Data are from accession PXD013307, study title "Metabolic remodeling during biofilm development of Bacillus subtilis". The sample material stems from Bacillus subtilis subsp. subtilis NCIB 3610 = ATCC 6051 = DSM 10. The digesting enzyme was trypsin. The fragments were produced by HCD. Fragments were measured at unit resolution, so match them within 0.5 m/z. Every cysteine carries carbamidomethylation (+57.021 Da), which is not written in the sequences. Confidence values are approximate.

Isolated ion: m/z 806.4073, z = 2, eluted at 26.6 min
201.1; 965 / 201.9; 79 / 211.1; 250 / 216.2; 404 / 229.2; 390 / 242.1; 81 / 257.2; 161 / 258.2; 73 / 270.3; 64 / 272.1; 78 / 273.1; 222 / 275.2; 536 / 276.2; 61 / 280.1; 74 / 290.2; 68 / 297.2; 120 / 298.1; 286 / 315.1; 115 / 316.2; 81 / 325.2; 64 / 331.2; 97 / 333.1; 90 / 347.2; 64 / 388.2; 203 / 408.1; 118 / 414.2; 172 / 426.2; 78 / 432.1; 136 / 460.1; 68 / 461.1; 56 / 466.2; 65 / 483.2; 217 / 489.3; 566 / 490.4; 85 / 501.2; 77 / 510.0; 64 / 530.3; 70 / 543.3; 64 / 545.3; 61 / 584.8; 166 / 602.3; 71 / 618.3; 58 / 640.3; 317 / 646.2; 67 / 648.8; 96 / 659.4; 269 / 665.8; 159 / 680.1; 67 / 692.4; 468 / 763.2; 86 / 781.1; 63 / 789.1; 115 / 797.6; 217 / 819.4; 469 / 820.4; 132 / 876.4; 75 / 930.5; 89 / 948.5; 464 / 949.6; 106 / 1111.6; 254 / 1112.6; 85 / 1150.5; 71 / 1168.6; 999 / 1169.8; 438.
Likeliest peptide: EVSQGYECGITIKK
Posterior probability: 99%
Modifications: only the fixed ones; Theoretical neutral mass: 1610.7974 Da; Cleavages seen: 11 of 13; Protein match: Translation initiation factor IF-2 (infB, P17889); Order not shown by the fragments: E1-V2
Assigned peaks:
201.1 a2
211.1 b2-H2O
229.2 b2
257.2 y2-H2O
275.2 y2
298.1 b3-H2O
388.2 y3
426.2 b4-H2O
483.2 b5-H2O
489.3 y4
490.4 y4 M+1
501.2 b5
584.8 y10++
602.3 y5
646.2 b6-H2O
648.8 y11++
659.4 y6
692.4 y12++
797.6 p-H2O++
819.4 y7
820.4 y7 M+1
930.5 y8-H2O
948.5 y8
949.6 y8 M+1
1111.6 y9
1112.6 y9 M+1
1150.5 y10-H2O
1168.6 y10